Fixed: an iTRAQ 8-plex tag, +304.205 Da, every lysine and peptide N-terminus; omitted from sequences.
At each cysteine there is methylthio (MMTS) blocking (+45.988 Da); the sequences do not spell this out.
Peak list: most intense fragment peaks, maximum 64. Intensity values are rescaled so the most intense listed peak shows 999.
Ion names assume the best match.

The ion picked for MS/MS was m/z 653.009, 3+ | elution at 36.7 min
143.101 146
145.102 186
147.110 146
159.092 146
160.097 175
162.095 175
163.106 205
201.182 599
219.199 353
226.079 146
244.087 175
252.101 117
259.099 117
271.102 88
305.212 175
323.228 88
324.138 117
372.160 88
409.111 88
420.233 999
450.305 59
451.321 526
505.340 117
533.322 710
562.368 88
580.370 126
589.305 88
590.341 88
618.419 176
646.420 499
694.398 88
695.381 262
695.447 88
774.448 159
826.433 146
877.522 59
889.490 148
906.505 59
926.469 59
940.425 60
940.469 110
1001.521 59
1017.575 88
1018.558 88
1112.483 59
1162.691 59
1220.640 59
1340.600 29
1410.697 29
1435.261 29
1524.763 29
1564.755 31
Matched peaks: 451.321 -> y1 +K, 580.370 -> y2 +E, 695.381 -> y3 +D, 826.433 -> y4 +M, 940.469 -> y5 +N, 420.233 -> b1 +D, 533.322 -> b2 +L, 646.420 -> b3 +I, 889.490 -> b5 +QD, 618.419 -> a3, 305.212 -> whole tag
Peptide: DLIQDQNMDEK 0.99
Calculated mass: 1956.0084 Da; Explained intensity: 45%; Cleavages seen: 9 of 10; Order not fixed by the main ion series: Q4-D5

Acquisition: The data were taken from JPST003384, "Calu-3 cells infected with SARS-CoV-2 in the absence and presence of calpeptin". Origin (species): Homo sapiens. Sample details: strain: Calu-3; material: cells. Enzyme: trypsin. Measured on TripleTOF 5600.